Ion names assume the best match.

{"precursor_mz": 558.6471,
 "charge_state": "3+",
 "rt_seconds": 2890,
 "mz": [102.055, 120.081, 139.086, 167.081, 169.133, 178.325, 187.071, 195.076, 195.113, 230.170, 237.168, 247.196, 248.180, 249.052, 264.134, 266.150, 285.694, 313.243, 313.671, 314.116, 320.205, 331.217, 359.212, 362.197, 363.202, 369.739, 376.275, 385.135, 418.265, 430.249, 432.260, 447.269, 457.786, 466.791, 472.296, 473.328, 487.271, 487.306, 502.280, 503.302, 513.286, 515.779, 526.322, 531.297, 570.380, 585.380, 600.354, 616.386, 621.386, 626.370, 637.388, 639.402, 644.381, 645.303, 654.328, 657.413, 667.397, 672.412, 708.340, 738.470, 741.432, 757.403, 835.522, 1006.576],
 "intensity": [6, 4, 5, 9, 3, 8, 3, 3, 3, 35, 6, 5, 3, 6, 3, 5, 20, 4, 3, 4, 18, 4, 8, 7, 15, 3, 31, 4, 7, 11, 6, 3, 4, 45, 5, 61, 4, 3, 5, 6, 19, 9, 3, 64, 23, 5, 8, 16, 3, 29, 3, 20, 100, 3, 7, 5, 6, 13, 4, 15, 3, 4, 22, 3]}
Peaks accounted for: 376.275 is y(1), 473.328 is y(2), 237.168 is y(2)^2, 570.380 is y(3), 285.694 is y(3)^2, 515.779 is y(7)^2, 359.212 is b(1), 430.249 is b(2), 531.297 is b(3), 644.381 is b(4), 741.432 is b(5), 639.402 is y(4)-98, 320.205 is y(4)-98^2, 738.470 is y(5)-98, 369.739 is y(5)-98^2, 835.522 is y(6)-98, 418.265 is y(6)-98^2, 466.791 is y(7)-98^2, 513.286 is b(3)-18, 626.370 is b(4)-18, 1006.576 is b(8)-98, 331.217 is a(1), 503.302 is a(3), 616.386 is a(4), 195.113 is internal-PP, 102.055 is Imm-E, 230.170 is cleaved tag
Putative peptide: (+229.16)-EATLPPVS(+79.97)PPK(+229.16) (99%)
Mods: a TMT 6/10/11-plex tag on the N-terminus, phosphorylation on S8 and a TMT 6/10/11-plex tag on K11
Bonds covered: 8 of 10
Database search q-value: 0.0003
Organism: Mus musculus
Precursor neutral mass: 1672.919 Da
Order not shown by the fragments: P6-S8

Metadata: The sample derives from Mus musculus. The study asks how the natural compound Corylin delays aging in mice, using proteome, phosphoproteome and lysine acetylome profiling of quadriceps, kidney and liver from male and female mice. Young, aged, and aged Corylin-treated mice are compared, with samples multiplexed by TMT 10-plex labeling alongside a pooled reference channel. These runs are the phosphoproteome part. Experimental condition: strain: C57BL/6J; material: quadriceps muscle; extract: TiO2 phosphopeptide enrichment (acetyl-lysine flow-through); sex: female; mixed groups: young, aged, aged + Corylin, pooled reference. Digestion protease: trypsin. The mass spectrometer used for acquisition was Orbitrap Fusion Lumos.